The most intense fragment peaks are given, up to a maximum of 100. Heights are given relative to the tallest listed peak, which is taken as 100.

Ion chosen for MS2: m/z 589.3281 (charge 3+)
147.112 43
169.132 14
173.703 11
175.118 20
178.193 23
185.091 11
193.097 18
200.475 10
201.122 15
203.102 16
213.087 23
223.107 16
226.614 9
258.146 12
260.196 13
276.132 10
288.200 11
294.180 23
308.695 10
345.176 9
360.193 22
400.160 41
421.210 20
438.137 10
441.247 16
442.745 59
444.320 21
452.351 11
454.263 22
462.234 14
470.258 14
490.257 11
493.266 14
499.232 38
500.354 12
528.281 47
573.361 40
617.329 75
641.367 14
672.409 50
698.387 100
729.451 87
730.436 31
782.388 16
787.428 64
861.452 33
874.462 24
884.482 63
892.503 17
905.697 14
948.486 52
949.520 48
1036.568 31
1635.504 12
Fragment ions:
147.112  y1
260.196  y2
444.320  y4
573.361  y5
729.451  y7
892.503  y8
949.520  y9
1036.568  y10
258.146  b2
454.263  b4
617.329  b5
874.462  b8
360.193  int PVY
421.210  int YLSG
Peptide: KEPVYLSGYGVELAIK
Confidence in the match: high
Molecular formula: C83H132N18O24
Precursor mass error: -2.1 ppm
Backbone bonds with an ion: 11 of 15
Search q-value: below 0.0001
Protein match: UDP-glucose:glycoprotein glucosyltransferase 1 (UGGT1, Q9NYU2)

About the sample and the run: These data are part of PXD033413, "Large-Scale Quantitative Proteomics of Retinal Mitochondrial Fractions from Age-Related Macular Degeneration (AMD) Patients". The sample was sourced from Homo sapiens. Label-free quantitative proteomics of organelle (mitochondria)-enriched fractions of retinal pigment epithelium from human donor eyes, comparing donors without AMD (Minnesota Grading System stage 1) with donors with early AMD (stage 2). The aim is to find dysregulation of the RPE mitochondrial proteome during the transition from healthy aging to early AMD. Sample details: material: retinal pigment epithelium, organelle-enriched fraction; clinical group: no AMD (Minnesota Grading System stage 1). The proteins were cleaved with trypsin. Data were collected on Orbitrap Fusion Lumos.